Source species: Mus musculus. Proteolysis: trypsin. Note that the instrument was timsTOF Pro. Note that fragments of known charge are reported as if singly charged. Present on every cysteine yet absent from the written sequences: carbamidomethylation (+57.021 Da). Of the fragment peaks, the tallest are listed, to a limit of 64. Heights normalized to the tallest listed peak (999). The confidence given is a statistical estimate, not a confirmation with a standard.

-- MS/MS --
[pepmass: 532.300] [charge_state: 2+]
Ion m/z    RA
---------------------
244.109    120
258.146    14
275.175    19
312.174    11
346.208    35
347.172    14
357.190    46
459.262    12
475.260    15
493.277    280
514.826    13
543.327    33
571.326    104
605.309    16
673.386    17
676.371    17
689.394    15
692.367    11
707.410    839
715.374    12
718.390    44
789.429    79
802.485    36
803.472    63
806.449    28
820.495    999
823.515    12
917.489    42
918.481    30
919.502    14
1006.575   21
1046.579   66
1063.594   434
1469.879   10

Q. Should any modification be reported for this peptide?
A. Yes. Modification entry: hydroxyisobutyrylation on K4.

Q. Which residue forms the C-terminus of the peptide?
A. Residue: lysine (K).

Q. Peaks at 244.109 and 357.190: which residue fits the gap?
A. Difference 113.081, in line with leucine or isoleucine (L/I) (residue mass 113.084).

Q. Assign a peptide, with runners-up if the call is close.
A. GWIK[hydroxyisobutyryl]FAQK
Posterior probability: 90%
Other contenders: none

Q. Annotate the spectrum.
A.
* 244.11 = b2
* 258.15 = y2-17
* 275.18 = y2
* 346.21 = y3
* 347.17 = int FAQ
* 357.19 = b3
* 493.28 = y4
* 543.33 = a4
* 571.33 = b4
* 707.41 = y5
* 718.39 = b5
* 789.43 = b6
* 803.47 = y6-17
* 820.50 = y6
* 917.49 = b7
* 1006.58 = y7
* 1063.59 = parent